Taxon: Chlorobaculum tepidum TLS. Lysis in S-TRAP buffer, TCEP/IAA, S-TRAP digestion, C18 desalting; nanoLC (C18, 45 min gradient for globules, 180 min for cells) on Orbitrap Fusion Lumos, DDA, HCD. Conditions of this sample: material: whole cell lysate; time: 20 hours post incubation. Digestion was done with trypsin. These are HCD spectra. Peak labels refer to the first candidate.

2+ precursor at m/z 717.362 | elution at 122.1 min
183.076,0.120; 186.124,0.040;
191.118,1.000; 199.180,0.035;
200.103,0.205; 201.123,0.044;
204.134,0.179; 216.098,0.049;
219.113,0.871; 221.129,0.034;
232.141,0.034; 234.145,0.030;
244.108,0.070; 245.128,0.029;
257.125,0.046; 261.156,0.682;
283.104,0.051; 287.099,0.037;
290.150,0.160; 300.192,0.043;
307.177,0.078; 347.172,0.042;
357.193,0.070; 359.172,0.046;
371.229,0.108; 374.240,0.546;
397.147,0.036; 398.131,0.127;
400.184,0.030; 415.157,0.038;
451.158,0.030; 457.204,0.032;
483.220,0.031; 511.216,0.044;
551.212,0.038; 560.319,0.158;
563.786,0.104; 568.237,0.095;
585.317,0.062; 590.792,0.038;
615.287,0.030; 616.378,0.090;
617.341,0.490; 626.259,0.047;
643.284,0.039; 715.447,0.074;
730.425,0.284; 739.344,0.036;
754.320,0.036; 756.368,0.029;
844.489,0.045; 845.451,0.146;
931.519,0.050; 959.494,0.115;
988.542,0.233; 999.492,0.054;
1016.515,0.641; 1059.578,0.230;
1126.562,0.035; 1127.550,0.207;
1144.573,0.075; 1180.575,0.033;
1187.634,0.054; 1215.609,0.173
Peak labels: 186.124: y2-18 | 191.118: a2 | 200.103: internal AQ | 204.134: y2 | 219.113: b2 | 244.108: internal GW | 257.125: internal AQG | 261.156: y3 | 287.099: internal GND | 290.150: b3 | 347.172: internal FAQ | 357.193: internal LGW | 374.240: y4 | 400.184: internal GNDL | 415.157: internal QGND | 560.319: y5 | 563.786: y11-18^2+ | 617.341: y6 | 730.425: y7 | 845.451: y8 | 959.494: y9 | 999.492: y10-17 | 1016.515: y10 | 1126.562: y11-18 | 1127.550: y11-17 | 1144.573: y11 | 1215.609: y12
Peptide: AFAQGNDLGWLGGK
Certainty: firm
Other contenders: none in contention
Explained intensity: 74%; Backbone bonds with an ion: 11 of 13; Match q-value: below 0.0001; Organism: Chlorobaculum tepidum; Order not shown by the fragments: A1-F2, G13-K14